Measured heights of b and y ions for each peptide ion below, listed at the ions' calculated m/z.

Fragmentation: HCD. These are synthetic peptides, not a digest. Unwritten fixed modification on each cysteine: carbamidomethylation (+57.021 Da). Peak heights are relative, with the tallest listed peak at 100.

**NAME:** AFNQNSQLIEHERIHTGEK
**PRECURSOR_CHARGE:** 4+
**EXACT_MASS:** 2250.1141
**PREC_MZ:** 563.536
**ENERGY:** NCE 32
mass/charge	Intensity	ion
147.1128	29	y1
219.1128	36	b2
276.1554	5	y2
333.1768	11	y3
420.7379	6	y7++
434.2245	23	y4
450.2371	15	y11+++
461.2143	7	b4
485.2592	8	y8++
487.9318	9	y12+++
553.7887	36	y9++
559.6287	9	y14+++
571.2834	10	y5
597.6430	6	y15+++
618.3100	76	y10++
640.3221	9	b16+++
674.8521	100	y11++
678.3435	11	y17+++
684.3675	9	y6
731.3940	93	y12++
795.4233	39	y13++
838.9394	58	y14++
840.4686	9	y7
895.9608	75	y15++
969.5112	8	y8
1106.5702	8	y9
1235.6127	8	y10

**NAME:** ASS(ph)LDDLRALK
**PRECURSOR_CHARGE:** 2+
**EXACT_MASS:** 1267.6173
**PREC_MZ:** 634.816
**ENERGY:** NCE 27
mass/charge	Intensity	ion
147.1128	54	y1
159.0764	10	b2
260.1969	12	y2
331.2340	12	y3
472.2822	46	y8++
487.3351	14	y4
555.7814	30	y9++
600.4191	51	y5
715.4461	51	y6
830.4730	78	y7
943.5571	100	y8
1009.4350	16	b9
1122.5190	24	b10

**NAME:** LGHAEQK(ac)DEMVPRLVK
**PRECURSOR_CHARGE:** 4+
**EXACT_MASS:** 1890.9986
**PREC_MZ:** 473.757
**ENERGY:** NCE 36
mass/charge	Intensity	ion
147.1128	21	y1
171.1128	2	b2
246.1812	2	y2
306.7132	11	y5++
308.1717	27	b3
356.2474	8	y6++
379.2088	21	b4
421.7677	5	y7++
462.2588	3	y11+++
486.2890	3	y8++
508.2514	18	b5
515.3664	3	y4
543.8024	7	y9++
612.4191	100	y5
636.3100	20	b6
711.4875	20	y6
842.5281	19	y7
971.5707	2	y8
1086.5975	6	y9

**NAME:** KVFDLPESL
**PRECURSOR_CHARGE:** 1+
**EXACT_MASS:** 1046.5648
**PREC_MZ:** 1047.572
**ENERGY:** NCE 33
mass/charge	Intensity	ion
228.1707	4	b2
375.2391	24	b3
445.2293	75	y4
490.2660	45	b4
558.3134	30	y5
603.3501	100	b5
700.4028	4	b6
820.4087	3	y7
829.4454	16	b7
916.4775	12	b8

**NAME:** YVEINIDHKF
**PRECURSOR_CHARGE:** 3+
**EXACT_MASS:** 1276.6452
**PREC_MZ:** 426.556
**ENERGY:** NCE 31
mass/charge	Intensity	ion
166.0863	33	y1
263.1390	66	b2
294.1812	59	y2
330.1792	11	y5++
387.2007	38	y6++
392.1816	32	b3
431.2401	87	y3
443.7427	39	y7++
508.2640	26	y8++
546.2671	85	y4
557.7982	22	y9++
659.3511	50	y5
773.3940	100	y6
886.4781	54	y7

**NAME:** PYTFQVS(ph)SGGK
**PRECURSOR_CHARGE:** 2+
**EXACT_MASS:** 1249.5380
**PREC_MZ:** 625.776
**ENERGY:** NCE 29
mass/charge	Intensity	ion
147.1128	13	y1
204.1343	7	y2
261.1234	100	b2
261.1557	9	y3
348.1878	13	y4
362.1711	51	b3
509.2395	6	b4
515.1861	12	y5
614.2545	4	y6
637.2980	10	b5
736.3665	3	b6
742.3131	3	y7
889.3815	21	y8
990.4292	49	y9
1153.4926	15	y10

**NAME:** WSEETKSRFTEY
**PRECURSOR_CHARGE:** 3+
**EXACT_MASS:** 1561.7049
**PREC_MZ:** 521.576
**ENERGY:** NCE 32
mass/charge	Intensity	ion
182.0812	82	y1
274.1186	4	b2
412.1714	2	y3
465.7376	9	y7++
580.7828	14	y9++
645.3041	18	y10++
688.8201	100	y11++
691.3228	4	b11++
715.3409	12	y5
802.3730	61	y6
930.4680	25	y7
1031.5156	20	y8
1160.5582	10	y9

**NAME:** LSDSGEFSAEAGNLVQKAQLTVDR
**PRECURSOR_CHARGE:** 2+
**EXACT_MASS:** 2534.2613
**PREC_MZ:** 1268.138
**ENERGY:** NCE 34
mass/charge	Intensity	ion
175.1190	87	y1
290.1459	24	y2
316.1503	10	b3
389.2143	14	y3
490.2620	60	y4
589.2464	15	b6
603.3461	42	y5
731.4046	53	y6
736.3148	14	b7
756.9283	15	y14++
802.4418	80	y7
894.3840	16	b9
930.5367	48	y8
974.0184	20	y18++
1058.5953	100	y9
1067.0504	13	y20++
1110.5664	24	y21++
1157.6637	54	y10
1270.7478	22	y11
1378.6121	11	b14
1384.7906	17	y12
1441.8121	82	y13
1512.8492	71	y14
1641.8918	40	y15
1712.9290	22	y16
1799.9611	26	y17